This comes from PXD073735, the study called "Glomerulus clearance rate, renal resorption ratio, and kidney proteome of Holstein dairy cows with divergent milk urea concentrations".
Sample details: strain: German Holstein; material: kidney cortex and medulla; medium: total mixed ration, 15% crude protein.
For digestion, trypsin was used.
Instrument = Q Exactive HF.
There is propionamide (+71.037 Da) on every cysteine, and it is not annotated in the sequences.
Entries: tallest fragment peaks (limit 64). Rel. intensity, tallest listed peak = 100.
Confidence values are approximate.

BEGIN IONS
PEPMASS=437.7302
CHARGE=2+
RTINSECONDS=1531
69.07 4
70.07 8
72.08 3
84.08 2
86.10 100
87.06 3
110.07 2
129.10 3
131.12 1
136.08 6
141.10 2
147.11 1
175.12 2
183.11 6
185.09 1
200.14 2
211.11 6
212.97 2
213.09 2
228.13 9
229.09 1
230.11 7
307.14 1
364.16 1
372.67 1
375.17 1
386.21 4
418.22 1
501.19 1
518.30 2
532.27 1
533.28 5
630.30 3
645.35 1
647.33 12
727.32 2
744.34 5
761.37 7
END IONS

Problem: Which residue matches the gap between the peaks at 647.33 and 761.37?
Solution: Between the peaks lies a gap of 114.04, matching asparagine (N), for which the residue mass is 114.04.

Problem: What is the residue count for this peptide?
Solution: The peptide is 7 residues long.

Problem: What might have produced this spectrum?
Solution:
- INNFRPN (near certain)

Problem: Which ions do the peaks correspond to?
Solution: 230.11: y2, 386.21: y3, 533.28: y4, 647.33: y5, 761.37: y6, 228.13: b2, 645.35: b5, 213.09: y2-NH3, 630.30: y5-NH3, 744.34: y6-NH3, 372.67: y6-NH3++, 211.11: b2-NH3, 200.14: a2, 229.09: internal NN, 418.22: internal NFR, 532.27: internal NNFR, 70.07: imm P, 86.10: imm L/I, 87.06: imm N

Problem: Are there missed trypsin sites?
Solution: Zero missed sites.

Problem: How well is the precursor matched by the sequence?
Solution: m/z (calc) = 437.7301; error = +0.2 ppm.